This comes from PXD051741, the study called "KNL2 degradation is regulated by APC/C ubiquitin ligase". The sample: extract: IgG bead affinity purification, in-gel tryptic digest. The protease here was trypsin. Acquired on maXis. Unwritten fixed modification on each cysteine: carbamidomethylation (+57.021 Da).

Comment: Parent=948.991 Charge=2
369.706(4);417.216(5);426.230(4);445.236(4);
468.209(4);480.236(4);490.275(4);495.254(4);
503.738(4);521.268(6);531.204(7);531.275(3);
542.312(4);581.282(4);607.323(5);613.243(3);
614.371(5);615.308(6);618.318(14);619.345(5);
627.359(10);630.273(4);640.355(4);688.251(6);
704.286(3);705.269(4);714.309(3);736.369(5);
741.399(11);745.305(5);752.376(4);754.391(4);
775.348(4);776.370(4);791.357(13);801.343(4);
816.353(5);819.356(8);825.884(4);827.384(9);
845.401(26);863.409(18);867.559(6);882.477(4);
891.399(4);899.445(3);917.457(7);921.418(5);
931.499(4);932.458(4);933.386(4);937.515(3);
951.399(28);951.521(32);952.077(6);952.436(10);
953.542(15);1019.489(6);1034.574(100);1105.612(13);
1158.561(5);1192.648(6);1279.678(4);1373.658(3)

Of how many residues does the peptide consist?
Its length is 19 residues.

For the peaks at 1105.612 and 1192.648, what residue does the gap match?
Observed difference: 87.036. Matching residue: serine (S). Residue mass: 87.032.

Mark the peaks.
y3 (417.216) | y5 (627.359) | y6 (741.399) | y8 (937.515) | y9 (1034.574) | y10 (1105.612) | y11 (1192.648) | y12 (1279.678) | y18++ (899.445) | b6 (531.275) | b7 (618.318) | b10 (863.409) | b5-H2O (426.230) | b10-H2O (845.401)

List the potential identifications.
VLGSSSSSSAPPVNPIQNR
Chance of being right: 0.99